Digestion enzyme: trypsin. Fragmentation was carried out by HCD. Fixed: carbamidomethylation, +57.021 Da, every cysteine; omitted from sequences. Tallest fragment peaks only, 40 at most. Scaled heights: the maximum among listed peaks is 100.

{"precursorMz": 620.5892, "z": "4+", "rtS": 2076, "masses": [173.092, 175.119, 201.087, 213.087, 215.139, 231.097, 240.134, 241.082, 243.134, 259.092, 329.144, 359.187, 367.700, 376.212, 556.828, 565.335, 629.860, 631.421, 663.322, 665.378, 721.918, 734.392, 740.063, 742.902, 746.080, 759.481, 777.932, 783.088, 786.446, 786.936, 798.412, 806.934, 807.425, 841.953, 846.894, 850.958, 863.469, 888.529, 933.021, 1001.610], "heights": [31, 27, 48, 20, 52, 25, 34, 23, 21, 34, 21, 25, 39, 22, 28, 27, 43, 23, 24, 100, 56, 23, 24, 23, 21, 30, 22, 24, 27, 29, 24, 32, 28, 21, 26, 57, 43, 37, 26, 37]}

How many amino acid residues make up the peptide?
Peptide length = 21 residues.

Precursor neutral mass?
2478.328 Da [(m/z − 1.00728) × 4].

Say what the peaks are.
y11 2+ 665.378
y14 2+ 850.958
y12 2+ 721.918
internal EL-CO 215.139
internal AE 201.087
y10 2+ 629.860
y7 888.529
y8 1001.610
b2-NH3 240.134
internal EE 259.092
internal AE-CO 173.092
y6 759.481
y9-NH3 2+ 556.828
y13 2+ 786.446
y9 2+ 565.335
internal EE-CO 231.097
b6-NH3 663.322
internal EE-H2O 241.082
y5 631.421
y13-NH3 2+ 777.932
b3-H2O 376.212
internal AEQ 329.144
internal EL 243.134
y14-H2O 2+ 841.953

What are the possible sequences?
QKHSQAVEELAEQLEQTKRVK
Probability correct: 99%
Competing matches: none in contention

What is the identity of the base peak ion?
m/z 665.378 is due to y11 2+, that is, the last 11 residues (AEQLEQTKRVK), charge 2+.

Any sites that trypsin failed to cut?
3 skipped, after K2, K18 and R19.

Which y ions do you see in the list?
y5, y6, y7, y8, y9, y10, y11, y12, y13 and y14.